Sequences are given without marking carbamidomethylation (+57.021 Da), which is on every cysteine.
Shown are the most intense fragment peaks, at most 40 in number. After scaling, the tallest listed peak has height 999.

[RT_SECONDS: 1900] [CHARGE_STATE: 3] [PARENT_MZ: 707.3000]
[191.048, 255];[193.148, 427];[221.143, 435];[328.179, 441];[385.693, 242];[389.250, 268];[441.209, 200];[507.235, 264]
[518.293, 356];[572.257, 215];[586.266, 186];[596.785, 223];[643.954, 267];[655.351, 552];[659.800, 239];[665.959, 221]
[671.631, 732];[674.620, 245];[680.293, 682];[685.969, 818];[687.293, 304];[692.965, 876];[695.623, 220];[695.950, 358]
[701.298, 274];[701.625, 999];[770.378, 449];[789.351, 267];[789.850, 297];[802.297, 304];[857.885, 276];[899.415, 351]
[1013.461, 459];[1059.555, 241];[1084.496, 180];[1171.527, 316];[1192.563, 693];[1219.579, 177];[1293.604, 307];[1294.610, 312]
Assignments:
191.048 b1
328.179 y5++
385.693 y6++
389.250 y3
441.209 y7-H2O++
507.235 y8++
518.293 y4
572.257 y14+++
586.266 y10++
643.954 y16+++
655.351 y5
659.800 y11++
685.969 parent-CH4SO+++
701.298 parent-H2O+++
701.625 parent-NH3+++
770.378 y6
789.351 y13++
789.850 y13++ isotope
802.297 b6
857.885 y14++
899.415 y7
1013.461 y8
1084.496 y9
1171.527 y10
Best match: [Carbamyl]-M[Oxidation]TNHCVFSANEDHETIR
Probability correct: 0.99
Not ruled out: nothing close
PTMs: carbamylation on the N-terminus and oxidation on M1 | Matched intensity: 57% | Source protein: eIF5-mimic protein 1 (BZW2, Q9Y6E2) | Organism: Homo sapiens | Observed mass: 2118.878 Da

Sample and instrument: Sample species: Homo sapiens. Sample details: strain: BT-474; material: cultured breast cancer cells; extract: full proteome, hydrophilic strong anion exchange fractionation; fraction: 14. enzyme=trypsin. Ions fragmented via HCD.